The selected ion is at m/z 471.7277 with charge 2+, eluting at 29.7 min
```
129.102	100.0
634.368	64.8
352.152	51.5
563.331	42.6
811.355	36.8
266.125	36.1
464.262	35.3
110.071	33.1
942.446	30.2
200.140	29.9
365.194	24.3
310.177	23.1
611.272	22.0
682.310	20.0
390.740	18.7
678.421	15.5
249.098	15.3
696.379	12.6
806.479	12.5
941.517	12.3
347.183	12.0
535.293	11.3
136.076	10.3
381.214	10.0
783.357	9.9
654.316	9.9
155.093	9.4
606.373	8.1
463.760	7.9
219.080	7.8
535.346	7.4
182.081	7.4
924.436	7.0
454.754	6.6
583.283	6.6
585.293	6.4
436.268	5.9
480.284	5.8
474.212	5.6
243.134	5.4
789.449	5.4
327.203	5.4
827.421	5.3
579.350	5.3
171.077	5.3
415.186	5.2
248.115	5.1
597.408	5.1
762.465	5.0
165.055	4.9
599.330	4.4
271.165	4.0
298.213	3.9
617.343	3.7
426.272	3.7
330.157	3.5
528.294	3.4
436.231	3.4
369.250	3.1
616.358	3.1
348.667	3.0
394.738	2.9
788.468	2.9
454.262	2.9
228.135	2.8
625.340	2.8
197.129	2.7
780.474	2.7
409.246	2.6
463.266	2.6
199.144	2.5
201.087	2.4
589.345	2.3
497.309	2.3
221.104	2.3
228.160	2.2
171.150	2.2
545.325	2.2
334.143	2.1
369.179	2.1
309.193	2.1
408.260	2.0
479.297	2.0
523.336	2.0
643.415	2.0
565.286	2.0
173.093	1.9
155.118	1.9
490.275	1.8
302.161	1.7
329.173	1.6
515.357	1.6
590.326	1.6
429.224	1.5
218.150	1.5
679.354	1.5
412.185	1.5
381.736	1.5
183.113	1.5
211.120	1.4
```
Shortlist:
- DMARHAEI | 0.99
Mods: none
Calculated monoisotopic mass: 941.4389 Da
Error: +2.1 ppm
From protein: High affinity cGMP-specific 3',5'-cyclic phosphodiesterase 9A (PDE9A, O76083)
Organism: Homo sapiens
Identified fragments: 110.071 -> Imm-H | 219.080 -> a2 | 243.134 -> y2-H2O | 474.212 -> b4 | 611.272 -> b5 | 625.340 -> y5 | 654.316 -> a6 | 679.354 -> y6-NH3 | 682.310 -> b6 | 696.379 -> y6 | 783.357 -> a7 | 811.355 -> b7 | 827.421 -> y7 | 942.446 -> precursor
Probably co-isolated: HQVVVAKY/2 at m/z 472.27, with 182.081 -> y1 | 266.125 -> b2 | 310.177 -> y2 | 365.194 -> b3 | 381.214 -> y3 | 464.262 -> b4 | 480.284 -> y4 | 563.331 -> b5 | 579.350 -> y5 | 634.368 -> b6 | 678.421 -> y6 | 762.465 -> b7 | 806.479 -> y7

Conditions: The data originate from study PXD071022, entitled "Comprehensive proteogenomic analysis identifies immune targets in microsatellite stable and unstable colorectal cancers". Species sampled: Homo sapiens. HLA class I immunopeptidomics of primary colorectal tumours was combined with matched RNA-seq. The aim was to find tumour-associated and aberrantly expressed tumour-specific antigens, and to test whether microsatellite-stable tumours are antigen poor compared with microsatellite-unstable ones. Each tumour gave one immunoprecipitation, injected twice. Sample conditions: material: primary tumor tissue (colon); clinical group: colorectal adenocarcinoma; extract: HLA class I peptides (W6/32 immunoprecipitation). Enzyme: none (no digestion step). The spectra were recorded on Orbitrap Ascend.